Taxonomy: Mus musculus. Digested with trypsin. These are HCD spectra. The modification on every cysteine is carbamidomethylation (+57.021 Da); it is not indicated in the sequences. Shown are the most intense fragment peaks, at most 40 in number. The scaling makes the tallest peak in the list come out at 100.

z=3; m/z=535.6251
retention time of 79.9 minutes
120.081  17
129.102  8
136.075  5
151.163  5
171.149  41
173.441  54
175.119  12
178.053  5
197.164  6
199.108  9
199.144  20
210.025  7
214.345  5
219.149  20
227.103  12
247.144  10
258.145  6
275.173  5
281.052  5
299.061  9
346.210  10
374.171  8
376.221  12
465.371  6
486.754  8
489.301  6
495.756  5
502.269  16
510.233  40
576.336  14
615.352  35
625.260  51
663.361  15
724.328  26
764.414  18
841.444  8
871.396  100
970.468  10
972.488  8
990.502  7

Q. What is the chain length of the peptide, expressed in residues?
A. Residues: 14.

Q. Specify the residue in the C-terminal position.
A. Lysine, symbol K.

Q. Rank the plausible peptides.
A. KMELLPETSSLTQK (prob. 0.99)

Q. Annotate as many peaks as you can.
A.
- 615.352: b5+
- 764.414: y7+
- 502.269: b4+
- 663.361: y6+
- 576.336: y5+
- 376.221: y3+
- 486.754: y9-H2O++
- 374.171: MEL internal
- 972.488: y9-H2O+
- 841.444: b7+
- 129.102: y1-H2O+
- 990.502: y9+
- 258.145: y2-NH3+
- 489.301: y4+
- 275.173: y2+
- 495.756: y9++
Further peaks fit a co-eluting peptide: VVFVDYGDR (2+), giving y1+ 175.119, b2+ 199.144, b3+ 346.210, y4+ 510.233, y5+ 625.260, y6+ 724.328, y7+ 871.396